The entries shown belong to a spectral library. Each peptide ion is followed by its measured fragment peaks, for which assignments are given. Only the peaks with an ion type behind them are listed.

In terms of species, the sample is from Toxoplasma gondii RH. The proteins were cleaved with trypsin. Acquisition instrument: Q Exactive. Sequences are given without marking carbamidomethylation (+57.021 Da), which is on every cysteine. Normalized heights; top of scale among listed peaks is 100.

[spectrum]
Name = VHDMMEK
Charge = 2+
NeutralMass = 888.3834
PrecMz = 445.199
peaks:
[110.071, 30.7] H immonium
[129.102, 22.9] y1-18
[130.086, 15.2] y1-17
[147.113, 20.7] y1
[209.140, 10.9] a2
[237.134, 35.1] b2
[258.145, 13.8] y2-18
[276.154, 7.3] y2
[352.162, 8.9] b3
[384.132, 4.9] internal HDM
[395.664, 100.0] y6(2+)
[407.195, 6.7] y3
[483.202, 6.6] b4
[515.174, 7.0] internal HDMM
[538.237, 11.6] y4
[653.262, 38.5] y5
[790.321, 11.1] y6
Confidence: very high

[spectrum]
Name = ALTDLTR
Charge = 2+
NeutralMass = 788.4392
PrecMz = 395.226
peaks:
[157.134, 87.7] a2
[175.119, 15.4] y1
[185.128, 27.2] b2
[215.140, 3.0] internal LT
[217.083, 3.3] internal TD
[259.140, 3.9] y2-17
[350.702, 3.8] y6-18(2+)
[386.218, 2.8] precursor-18(2+)
[389.251, 38.0] y3
[504.276, 24.3] y4
[588.299, 3.0] y5-17
[605.325, 100.0] y5
[700.394, 3.3] y6-18
Confidence: very high

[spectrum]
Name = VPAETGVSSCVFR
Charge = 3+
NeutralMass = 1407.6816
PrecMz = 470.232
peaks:
[120.081, 32.8] F immonium
[133.043, 20.3] C(cam) immonium
[169.097, 19.8] internal PA
[175.119, 45.4] y1
[197.129, 15.7] b2
[298.140, 60.1] internal PAE
[305.162, 18.7] y2-17
[322.187, 59.9] y2
[421.254, 100.0] y3
[456.208, 17.4] internal PAETG
[527.283, 31.6] a6
[537.265, 17.5] b6-18
[555.278, 58.7] b6
[581.283, 86.7] y4
[668.314, 36.2] y5
[755.353, 78.0] y6
Confidence: very high

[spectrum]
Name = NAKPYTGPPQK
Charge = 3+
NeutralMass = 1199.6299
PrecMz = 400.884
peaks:
[127.087, 20.2] internal GP-28
[129.102, 100.0] y1-18
[136.076, 31.8] Y immonium
[147.113, 16.1] y1
[155.082, 18.4] internal GP
[158.092, 26.4] a2
[186.087, 9.6] b2
[226.119, 32.9] internal PQ
[233.128, 22.4] internal PY-28
[235.142, 42.3] y4(2+)
[252.134, 16.6] internal GPP
[258.144, 9.4] y2-17
[261.123, 14.2] internal PY
[297.155, 21.1] b3-17
[372.224, 83.8] y3
[435.230, 19.7] y8-18(2+)
[444.234, 25.6] y8(2+)
[469.277, 76.2] y4
[499.278, 9.7] y9-18(2+)
[508.286, 15.5] y9(2+)
[526.298, 82.1] y5
[574.302, 9.8] b5
[627.347, 33.3] y6
[869.454, 11.6] y8-18
[887.461, 32.3] y8
Confidence: very high